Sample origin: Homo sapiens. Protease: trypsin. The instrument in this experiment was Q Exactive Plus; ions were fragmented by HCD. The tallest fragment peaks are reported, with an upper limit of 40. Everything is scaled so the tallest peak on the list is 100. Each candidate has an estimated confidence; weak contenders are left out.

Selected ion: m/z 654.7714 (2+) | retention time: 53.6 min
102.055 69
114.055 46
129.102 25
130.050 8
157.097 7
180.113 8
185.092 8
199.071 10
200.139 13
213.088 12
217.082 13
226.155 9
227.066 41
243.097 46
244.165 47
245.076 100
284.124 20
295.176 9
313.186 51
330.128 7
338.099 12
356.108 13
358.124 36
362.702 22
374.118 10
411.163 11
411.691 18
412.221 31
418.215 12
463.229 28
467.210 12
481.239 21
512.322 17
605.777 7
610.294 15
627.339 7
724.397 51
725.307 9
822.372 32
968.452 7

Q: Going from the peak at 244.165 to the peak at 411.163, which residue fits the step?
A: The separation is 166.998, consistent with serine (S) with phosphorylation at residue mass 166.998.

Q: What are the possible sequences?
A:
1. (ac)-AEDEPDAKS(ph)PK [99%]

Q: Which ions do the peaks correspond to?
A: y2 (244.165), y3 (411.163), y5 (610.294), y7 (822.372), y7²⁺ (411.691), b1 (114.055), b2 (243.097), b3 (358.124), y1-H2O (129.102), y2-H2O (226.155), y3-H3PO4 (313.186), y5-H3PO4 (512.322), y6-H3PO4 (627.339), y7-H3PO4 (724.397), y7-H3PO4²⁺ (362.702), y8-H2O²⁺ (467.210), a3 (330.128), parent-H3PO4²⁺ (605.777), internal PD-CO (185.092), internal AK (200.139), internal PD (213.088), internal ED-CO (217.082), internal ED-H2O (227.066), internal ED (245.076), internal PDA (284.124), internal EDE-H2O (356.108), internal EDE (374.118), internal PDAK (412.221), imm(E) (102.055)

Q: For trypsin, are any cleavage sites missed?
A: 1 in total, after K8.